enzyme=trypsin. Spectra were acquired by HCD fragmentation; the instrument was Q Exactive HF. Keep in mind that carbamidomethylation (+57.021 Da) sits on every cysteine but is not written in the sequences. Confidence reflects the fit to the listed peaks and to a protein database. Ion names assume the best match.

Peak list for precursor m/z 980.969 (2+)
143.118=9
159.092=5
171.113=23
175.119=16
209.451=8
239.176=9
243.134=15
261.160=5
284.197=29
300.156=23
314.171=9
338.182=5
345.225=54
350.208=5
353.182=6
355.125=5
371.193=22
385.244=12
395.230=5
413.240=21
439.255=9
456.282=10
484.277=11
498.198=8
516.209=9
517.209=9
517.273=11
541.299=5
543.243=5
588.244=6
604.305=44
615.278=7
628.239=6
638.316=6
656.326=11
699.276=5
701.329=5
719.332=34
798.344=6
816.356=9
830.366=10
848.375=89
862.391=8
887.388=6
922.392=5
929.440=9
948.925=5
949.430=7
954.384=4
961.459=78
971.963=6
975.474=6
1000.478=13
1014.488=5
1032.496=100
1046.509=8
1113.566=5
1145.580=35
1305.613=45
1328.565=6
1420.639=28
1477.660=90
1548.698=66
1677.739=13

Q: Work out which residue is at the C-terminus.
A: Arginine (R).

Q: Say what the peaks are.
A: y1 at 175.119 | y3 at 345.225 | y5 at 517.273 | y6 at 604.305 | y7 at 719.332 | y8 at 848.375 | y9 at 961.459 | y10 at 1032.496 | y11 at 1145.580 | y12 at 1305.613 | y13 at 1420.639 | y14 at 1477.660 | y15 at 1548.698 | y16 at 1677.739 | b2 at 171.113 | b3 at 284.197 | b4 at 413.240 | b5 at 484.277 | b6 at 541.299 | b7 at 656.326 | b8 at 816.356 | b9 at 929.440 | b10 at 1000.478 | b11 at 1113.566 | y8-H2O at 830.366 | y10-H2O at 1014.488 | b4-H2O at 395.230 | b7-H2O at 638.316 | b8-H2O at 798.344 | a2 at 143.118 | a4 at 385.244 | a5 at 456.282 | prec-H2O++ at 971.963 | internal-LE at 243.134 | internal-GLE at 300.156 | internal-LEA at 314.171 | internal-GLEA at 371.193

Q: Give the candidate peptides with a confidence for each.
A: {"LGLEAGDCLAIEDSGN(deam)GLR": "confident"}

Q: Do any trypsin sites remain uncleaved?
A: No missed sites.

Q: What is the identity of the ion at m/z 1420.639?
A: Ion: y13. m/z: 1420.639. Corresponds to the last 13 residues (DCLAIEDSGNGLR), charge 1+.

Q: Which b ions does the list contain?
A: b2, b3, b4, b5, b6, b7, b8, b9, b10 and b11.

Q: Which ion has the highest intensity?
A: That's y10 at m/z 1032.496, in other words the last 10 residues (AIEDSGNGLR), charge 1+.